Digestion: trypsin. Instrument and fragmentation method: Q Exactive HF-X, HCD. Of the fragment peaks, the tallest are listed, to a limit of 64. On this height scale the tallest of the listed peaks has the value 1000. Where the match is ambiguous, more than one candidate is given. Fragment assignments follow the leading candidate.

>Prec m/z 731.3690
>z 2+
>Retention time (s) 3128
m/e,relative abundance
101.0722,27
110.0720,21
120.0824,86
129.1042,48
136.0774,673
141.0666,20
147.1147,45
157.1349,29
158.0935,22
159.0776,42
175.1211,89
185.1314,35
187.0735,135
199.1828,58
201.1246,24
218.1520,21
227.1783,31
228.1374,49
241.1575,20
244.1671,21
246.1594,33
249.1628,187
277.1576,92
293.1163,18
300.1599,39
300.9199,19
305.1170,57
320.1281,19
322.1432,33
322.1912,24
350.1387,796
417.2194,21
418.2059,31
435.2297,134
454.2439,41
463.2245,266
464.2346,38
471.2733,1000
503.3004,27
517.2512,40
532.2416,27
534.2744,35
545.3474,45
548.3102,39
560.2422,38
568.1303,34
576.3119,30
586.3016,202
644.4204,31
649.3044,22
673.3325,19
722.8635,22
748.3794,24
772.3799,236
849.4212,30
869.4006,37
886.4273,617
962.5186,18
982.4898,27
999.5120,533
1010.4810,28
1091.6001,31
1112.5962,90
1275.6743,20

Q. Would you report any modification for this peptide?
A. No, nothing to report.

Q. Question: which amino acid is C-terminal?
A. R, arginine.

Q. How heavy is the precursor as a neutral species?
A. 1460.723 Da, calculated as (m/z − 1.00728) × 2.

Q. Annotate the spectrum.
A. 175.1211 [y1], 246.1594 [y2], 471.2733 [y4], 586.3016 [y5], 772.3799 [y6], 886.4273 [y7], 999.5120 [y8], 1112.5962 [y9], 1275.6743 [y10], 187.0735 [b2], 350.1387 [b3], 463.2245 [b4], 576.3119 [b5], 158.0935 [y1-NH3], 454.2439 [y4-NH3], 869.4006 [y7-NH3], 982.4898 [y8-NH3], 673.3325 [b6-NH3], 159.0776 [a2], 322.1432 [a3], 435.2297 [a4], 199.1828 [internal-II-CO], 227.1783 [internal-II], 228.1374 [internal-IN], 249.1628 [internal-YI-CO], 277.1576 [internal-YI], 293.1163 [internal-EY], 101.0722 [Q immonium], 136.0774 [Y immonium]

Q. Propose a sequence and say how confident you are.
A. GEYIINWDPQAR - firm

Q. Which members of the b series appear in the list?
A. b2, b3, b4 and b5.

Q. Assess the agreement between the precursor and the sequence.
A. The expected m/z is 731.3597, making the error +12.7 ppm.